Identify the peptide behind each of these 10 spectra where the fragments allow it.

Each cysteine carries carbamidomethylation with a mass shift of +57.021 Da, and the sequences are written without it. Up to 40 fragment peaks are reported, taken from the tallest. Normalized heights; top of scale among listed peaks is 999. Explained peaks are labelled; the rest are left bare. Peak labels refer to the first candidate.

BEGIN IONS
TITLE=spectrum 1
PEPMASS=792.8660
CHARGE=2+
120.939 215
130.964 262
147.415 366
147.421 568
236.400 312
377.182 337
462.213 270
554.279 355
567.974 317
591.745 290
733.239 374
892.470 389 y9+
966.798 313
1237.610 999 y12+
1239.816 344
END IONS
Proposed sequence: MTDPTM(ox)GSSALTQTK [0.60]
Measured neutral mass: 1583.717 Da

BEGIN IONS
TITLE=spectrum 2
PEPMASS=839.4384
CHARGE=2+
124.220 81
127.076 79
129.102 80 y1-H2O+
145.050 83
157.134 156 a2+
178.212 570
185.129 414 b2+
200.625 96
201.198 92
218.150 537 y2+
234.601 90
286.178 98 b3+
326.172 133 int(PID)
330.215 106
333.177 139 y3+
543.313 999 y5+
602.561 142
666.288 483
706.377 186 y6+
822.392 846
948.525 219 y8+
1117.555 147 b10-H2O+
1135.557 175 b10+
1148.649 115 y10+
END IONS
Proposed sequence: LATDETVNKYPIDAK [0.99]
Mods: none
Elemental formula: C74H120N18O26
Monoisotopic mass: 1676.8621 Da
Precursor mass error: +0.1 ppm
Measured neutral mass: 1676.862 Da

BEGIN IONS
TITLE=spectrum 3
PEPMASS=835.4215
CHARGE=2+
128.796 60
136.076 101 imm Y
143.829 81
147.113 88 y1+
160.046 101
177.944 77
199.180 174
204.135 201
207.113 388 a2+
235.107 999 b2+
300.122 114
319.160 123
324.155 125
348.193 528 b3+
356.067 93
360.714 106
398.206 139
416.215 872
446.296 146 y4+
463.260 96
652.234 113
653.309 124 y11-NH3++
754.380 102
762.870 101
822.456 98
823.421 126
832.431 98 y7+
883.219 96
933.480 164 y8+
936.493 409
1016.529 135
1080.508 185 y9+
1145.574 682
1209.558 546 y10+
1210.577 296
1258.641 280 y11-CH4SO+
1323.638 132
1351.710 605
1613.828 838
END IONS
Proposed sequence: YALIEM(ox)TEQESVLK [0.99]
Mods: oxidation on M6
Elemental formula: C73H120N16O26S
Monoisotopic mass: 1668.8280 Da
Precursor mass error: +0.2 ppm
Measured neutral mass: 1668.828 Da

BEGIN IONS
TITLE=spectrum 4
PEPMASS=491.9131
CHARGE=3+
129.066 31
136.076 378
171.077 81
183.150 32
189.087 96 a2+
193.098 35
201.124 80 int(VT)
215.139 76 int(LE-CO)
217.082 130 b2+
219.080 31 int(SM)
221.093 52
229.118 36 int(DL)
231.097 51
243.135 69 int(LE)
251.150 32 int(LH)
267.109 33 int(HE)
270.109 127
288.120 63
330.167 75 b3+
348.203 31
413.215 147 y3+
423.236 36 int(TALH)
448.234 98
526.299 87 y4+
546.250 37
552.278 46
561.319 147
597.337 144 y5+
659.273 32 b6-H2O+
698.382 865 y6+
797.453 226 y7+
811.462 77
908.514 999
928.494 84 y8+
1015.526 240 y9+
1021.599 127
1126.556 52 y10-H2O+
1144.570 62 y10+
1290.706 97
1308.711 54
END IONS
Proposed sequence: TDLESMVTALHEK [0.99]
Mods: none
Elemental formula: C62H104N16O23S
Monoisotopic mass: 1472.7181 Da
Precursor mass error: -0.4 ppm
Measured neutral mass: 1472.717 Da

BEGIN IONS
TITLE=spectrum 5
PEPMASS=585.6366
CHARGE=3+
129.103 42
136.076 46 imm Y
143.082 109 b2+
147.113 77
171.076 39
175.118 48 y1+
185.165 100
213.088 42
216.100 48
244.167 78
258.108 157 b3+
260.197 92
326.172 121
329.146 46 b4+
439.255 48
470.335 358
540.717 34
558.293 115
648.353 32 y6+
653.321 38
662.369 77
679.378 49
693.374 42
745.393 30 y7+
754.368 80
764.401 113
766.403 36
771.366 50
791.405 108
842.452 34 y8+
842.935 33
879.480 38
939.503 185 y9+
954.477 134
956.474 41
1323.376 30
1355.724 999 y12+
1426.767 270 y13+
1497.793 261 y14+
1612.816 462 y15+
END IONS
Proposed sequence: AADAAPYRPPPPFAASR [0.99]
Mods: none
Elemental formula: C80H119N23O22
Monoisotopic mass: 1753.8900 Da
Precursor mass error: -1.2 ppm
Measured neutral mass: 1753.888 Da

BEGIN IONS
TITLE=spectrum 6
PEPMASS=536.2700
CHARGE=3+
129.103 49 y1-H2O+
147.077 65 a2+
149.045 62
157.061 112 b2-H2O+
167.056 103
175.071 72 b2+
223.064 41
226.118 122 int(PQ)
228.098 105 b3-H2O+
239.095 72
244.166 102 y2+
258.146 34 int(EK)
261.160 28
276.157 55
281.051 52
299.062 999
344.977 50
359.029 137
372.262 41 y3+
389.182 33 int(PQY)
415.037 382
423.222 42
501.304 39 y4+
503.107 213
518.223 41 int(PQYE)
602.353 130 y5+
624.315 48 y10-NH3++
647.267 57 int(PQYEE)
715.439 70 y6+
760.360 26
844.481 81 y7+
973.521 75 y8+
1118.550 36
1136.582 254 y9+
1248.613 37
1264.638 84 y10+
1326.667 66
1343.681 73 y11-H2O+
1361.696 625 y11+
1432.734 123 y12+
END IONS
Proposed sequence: SSAPQYEELTEKPK [0.99]
Mods: none
Elemental formula: C70H111N17O26
Monoisotopic mass: 1605.7886 Da
Precursor mass error: -0.3 ppm
Measured neutral mass: 1605.788 Da

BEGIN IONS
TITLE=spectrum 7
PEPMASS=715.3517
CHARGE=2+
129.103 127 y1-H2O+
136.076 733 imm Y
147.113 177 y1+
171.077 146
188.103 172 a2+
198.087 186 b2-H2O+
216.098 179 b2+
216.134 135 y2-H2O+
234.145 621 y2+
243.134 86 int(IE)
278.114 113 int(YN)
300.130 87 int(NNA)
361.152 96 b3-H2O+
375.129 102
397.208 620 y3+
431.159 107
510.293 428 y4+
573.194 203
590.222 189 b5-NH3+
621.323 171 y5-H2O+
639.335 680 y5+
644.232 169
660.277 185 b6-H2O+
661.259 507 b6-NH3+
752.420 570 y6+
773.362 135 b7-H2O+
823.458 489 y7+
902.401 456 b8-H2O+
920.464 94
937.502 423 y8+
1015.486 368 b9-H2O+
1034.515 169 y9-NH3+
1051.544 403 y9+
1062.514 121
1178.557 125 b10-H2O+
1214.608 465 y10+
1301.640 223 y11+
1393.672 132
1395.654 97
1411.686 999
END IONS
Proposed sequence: QSYNNAIELYSK [0.99]
Mods: none
Elemental formula: C63H96N16O22
Monoisotopic mass: 1428.6885 Da
Precursor mass error: +0.2 ppm
Measured neutral mass: 1428.689 Da

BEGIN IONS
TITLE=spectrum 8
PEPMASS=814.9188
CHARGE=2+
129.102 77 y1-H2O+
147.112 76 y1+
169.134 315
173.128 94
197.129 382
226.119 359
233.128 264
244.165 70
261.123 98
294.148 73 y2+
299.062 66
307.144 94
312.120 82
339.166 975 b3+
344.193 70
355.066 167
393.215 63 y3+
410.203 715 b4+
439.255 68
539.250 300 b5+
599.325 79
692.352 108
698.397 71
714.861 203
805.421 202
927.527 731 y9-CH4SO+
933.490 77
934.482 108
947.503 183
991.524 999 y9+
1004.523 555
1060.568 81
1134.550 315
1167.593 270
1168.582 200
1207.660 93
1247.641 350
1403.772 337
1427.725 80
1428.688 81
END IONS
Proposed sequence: (pyro)-QVQAEVPGSPIFVM(ox)K [0.99]
Mods: cyclisation to pyroglutamate on the N-terminus and oxidation on M14
Elemental formula: C74H117N17O22S
Monoisotopic mass: 1627.8280 Da
Precursor mass error: -3.0 ppm
Measured neutral mass: 1627.823 Da

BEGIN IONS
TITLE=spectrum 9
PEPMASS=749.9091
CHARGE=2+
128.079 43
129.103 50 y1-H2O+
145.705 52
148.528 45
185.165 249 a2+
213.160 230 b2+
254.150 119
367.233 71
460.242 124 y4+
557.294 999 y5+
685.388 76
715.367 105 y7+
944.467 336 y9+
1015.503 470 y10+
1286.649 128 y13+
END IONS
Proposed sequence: VLASLATQASPPSEK [0.90]
Mods: none
Elemental formula: C65H111N17O23
Monoisotopic mass: 1497.8039 Da
Precursor mass error: -0.2 ppm
Measured neutral mass: 1497.804 Da

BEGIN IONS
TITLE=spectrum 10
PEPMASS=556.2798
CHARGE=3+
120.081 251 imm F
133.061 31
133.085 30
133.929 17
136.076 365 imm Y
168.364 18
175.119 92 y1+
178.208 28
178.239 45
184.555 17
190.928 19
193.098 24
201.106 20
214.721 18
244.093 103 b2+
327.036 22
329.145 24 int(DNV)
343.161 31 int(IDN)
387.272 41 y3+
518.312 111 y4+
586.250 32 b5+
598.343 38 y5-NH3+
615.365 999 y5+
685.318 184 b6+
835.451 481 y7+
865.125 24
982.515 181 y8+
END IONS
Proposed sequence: DQIDNVFGYPMLVR [0.99]
Mods: none
Elemental formula: C75H115N19O22S
Monoisotopic mass: 1665.8185 Da
Precursor mass error: -0.5 ppm
Measured neutral mass: 1665.818 Da

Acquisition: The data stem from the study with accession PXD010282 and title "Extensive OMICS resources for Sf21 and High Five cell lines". Species listed for the study: Spodoptera frugiperda and Trichoplusia ni. Cleavage enzyme: trypsin. The software merged each recognised isotope cluster into one peak at charge 1.